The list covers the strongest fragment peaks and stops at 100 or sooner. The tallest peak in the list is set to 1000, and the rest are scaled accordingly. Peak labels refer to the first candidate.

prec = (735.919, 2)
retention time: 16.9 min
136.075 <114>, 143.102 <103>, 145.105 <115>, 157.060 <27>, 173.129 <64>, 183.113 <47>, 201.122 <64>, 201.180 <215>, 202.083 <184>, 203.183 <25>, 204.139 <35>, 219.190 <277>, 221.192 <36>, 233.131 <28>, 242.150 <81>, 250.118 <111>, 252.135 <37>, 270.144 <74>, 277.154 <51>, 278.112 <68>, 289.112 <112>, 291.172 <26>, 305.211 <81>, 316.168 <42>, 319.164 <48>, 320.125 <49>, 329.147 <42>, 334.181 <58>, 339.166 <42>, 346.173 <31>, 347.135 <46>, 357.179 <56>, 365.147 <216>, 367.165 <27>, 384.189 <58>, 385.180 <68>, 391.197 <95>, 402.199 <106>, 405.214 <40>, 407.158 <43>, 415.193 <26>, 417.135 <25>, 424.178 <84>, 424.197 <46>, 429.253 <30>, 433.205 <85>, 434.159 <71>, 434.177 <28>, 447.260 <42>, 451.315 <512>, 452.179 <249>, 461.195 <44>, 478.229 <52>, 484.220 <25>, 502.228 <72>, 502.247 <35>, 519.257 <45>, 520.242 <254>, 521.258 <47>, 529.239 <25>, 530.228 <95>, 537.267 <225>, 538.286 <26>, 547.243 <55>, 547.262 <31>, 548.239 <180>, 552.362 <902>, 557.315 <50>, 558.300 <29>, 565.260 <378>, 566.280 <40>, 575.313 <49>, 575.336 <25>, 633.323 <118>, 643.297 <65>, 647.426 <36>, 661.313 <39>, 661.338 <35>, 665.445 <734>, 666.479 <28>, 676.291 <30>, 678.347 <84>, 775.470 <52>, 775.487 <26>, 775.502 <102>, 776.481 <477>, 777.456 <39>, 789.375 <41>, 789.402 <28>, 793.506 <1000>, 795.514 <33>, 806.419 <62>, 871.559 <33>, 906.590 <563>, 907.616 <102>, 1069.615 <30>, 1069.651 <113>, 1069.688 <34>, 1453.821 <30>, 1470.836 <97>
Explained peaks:
451.315 y1
552.362 y2
665.445 y3
793.506 y4
906.590 y5
1069.651 y6
201.122 b2
402.199 b4
565.260 b5
678.347 b6
775.502 y4-H2O
776.481 y4-NH3
183.113 b2-H2O
270.144 b3-H2O
384.189 b4-H2O
547.243 b5-H2O
548.239 b5-NH3
661.313 b6-NH3
789.375 b7-NH3
173.129 a2
537.267 a5
1470.836 precursor
202.083 internal-SN
242.150 internal-IQ
250.118 internal-NY-CO
277.154 internal-YI
278.112 internal-NY
289.112 internal-SSN
347.135 internal-SNY-H2O
365.147 internal-SNY
391.197 internal-NYI
405.214 internal-YIQ
452.179 internal-SSNY
478.229 internal-SNYI
519.257 internal-NYIQ
136.075 immonium Y
305.211 tag ion
Top candidate: LSSNYIQLTK(+304.21) - 99%
Formula: C59[13C]7H111N16[15N]O20 | Theoretical neutral mass: 1469.8396 Da | Matched intensity: 68% | Cleavages seen: 7 of 9 | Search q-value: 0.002 | Taxon: Arachis hypogaea | Order not shown by the fragments: L1-S2, S3-N4

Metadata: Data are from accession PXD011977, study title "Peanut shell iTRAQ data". Organism: Arachis hypogaea. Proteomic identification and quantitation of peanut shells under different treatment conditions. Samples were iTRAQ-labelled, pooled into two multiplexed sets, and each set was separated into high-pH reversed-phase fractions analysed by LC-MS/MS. Sample conditions: run type: fraction series; material: shell; extract: high-pH reversed-phase peptide fraction; itraq channels: mixed treatment conditions. Protease: trypsin. Acquisition was done on TripleTOF 5600.